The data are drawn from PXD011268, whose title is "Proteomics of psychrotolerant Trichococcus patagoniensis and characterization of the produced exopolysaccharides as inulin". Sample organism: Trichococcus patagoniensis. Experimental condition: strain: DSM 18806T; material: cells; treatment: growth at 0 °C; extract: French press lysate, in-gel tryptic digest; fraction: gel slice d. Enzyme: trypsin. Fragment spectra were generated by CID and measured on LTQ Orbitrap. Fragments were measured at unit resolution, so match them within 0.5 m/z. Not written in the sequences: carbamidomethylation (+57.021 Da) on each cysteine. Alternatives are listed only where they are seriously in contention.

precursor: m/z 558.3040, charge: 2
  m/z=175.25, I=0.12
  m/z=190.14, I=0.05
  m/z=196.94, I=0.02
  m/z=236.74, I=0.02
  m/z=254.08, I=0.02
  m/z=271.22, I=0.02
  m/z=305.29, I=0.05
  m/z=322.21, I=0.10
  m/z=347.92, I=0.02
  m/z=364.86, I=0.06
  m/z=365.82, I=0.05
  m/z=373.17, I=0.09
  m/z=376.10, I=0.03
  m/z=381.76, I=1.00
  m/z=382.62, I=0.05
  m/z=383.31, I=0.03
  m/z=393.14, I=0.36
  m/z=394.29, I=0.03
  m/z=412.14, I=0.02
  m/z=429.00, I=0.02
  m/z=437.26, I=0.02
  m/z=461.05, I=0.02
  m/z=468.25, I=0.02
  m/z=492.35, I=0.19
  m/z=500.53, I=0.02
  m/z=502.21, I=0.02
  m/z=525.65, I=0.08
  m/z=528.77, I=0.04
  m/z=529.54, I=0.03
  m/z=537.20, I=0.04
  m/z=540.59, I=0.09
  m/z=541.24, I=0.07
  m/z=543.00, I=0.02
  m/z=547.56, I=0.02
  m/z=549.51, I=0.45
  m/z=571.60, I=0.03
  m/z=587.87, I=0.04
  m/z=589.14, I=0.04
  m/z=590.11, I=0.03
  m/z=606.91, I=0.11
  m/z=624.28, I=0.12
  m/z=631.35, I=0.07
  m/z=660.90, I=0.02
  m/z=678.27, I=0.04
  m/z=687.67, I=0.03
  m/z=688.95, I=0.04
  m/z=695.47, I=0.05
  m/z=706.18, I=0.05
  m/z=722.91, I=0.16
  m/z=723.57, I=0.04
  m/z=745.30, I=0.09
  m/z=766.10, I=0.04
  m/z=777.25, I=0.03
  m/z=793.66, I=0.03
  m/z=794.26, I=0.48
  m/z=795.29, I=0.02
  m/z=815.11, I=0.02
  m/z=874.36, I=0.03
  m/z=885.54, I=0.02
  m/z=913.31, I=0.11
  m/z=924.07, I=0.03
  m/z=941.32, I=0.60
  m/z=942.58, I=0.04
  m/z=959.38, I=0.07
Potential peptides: {"[Gln->pyro-Glu]-QLENRVAFR": 0.99}
Mods: cyclisation to pyroglutamate on the N-terminus
Elemental formula: C49H78N16O14
Theoretical neutral mass: 1114.5883 Da
Mass error: +4.6 ppm
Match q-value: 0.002
Protein match: Small ribosomal subunit protein uS3 (rpsC, A0A2T5IP89)
Measured neutral mass: 1114.593 Da
Annotated peaks: y1 (175.25); y2 (322.21); y3-NH3 (376.10); y6²⁺ (381.76); y3 (393.14); y3 13C (394.29); b4 (468.25); y4 (492.35); p-H2O²⁺ (549.51); b5 (624.28); y5-NH3 (631.35); y6-NH3 (745.30); b7-NH3 (777.25); b7 (794.26); b7 13C (795.29); y7-NH3 (874.36); b8 (941.32)